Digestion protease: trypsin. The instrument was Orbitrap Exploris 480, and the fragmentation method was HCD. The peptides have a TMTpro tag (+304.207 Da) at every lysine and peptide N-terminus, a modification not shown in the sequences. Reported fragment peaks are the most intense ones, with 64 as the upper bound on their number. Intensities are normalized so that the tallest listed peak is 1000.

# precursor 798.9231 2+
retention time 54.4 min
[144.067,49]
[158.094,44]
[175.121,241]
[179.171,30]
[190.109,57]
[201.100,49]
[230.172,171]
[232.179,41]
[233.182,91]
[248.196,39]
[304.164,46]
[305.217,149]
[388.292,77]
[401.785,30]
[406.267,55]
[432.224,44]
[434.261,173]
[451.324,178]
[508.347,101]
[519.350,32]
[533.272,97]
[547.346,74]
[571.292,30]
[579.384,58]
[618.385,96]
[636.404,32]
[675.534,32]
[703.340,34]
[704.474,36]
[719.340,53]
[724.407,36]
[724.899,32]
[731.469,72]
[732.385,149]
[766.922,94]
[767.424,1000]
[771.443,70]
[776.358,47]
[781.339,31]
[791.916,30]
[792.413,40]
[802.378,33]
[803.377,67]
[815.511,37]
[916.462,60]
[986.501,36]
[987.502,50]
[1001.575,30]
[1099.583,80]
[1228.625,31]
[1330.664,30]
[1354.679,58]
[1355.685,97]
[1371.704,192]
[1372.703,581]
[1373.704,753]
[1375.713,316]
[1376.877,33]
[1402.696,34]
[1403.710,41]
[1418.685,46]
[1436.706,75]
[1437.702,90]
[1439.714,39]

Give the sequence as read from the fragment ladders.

The precursor at m/z 798.9231, charge 2+, has a neutral mass of 1595.832 Da.

We read the y series from the C-terminus, starting from water plus a proton (19.018):
y1 175.121: +156.103 = R
y2 304.164: +129.043 = E
y3 432.224: +128.060 = Q
y4 533.272: +101.048 = T
y 719.340: +186.068 = a gap that could be W, or A + D, or E + G
Last y ion to whole peptide (MH+): 877.50 = an unread stretch

Take a proton (1.007) as the start and read the b series from the N-terminus:
b1 434.261: +433.254 = E with the terminal +304.21
b2 547.346: +113.085 = L/I
b3 618.385: +71.039 = A
b4 731.469: +113.084 = L/I

Between the cleavages of b 731.469 and y 719.340, by the precursor mass: 147.04 = M(+15.99)

The steps fix ELALM[Oxidation](186.068 Da)TQER, where a mass stands for residues that they leave open. I and L are not distinguished.

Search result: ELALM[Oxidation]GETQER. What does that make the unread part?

- GE: calculated 186.064, observed 186.068
The peptide's calculated mass is 1595.815 Da.

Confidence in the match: almost certain, 99%
Annotated peaks: 175.121 = y1, 434.261 = b1, 305.217 = whole tag, 533.272 = y4, 618.385 = b3, 766.922 = precursor-CH4SO 2+, 1099.583 = y10-CH4SO, 547.346 = b2, 731.469 = b4, 406.267 = a1, 719.340 = y6, 304.164 = y2, 432.224 = y3, 158.094 = y1-NH3, 986.501 = y9-CH4SO, 802.378 = y7-CH4SO, 519.350 = a2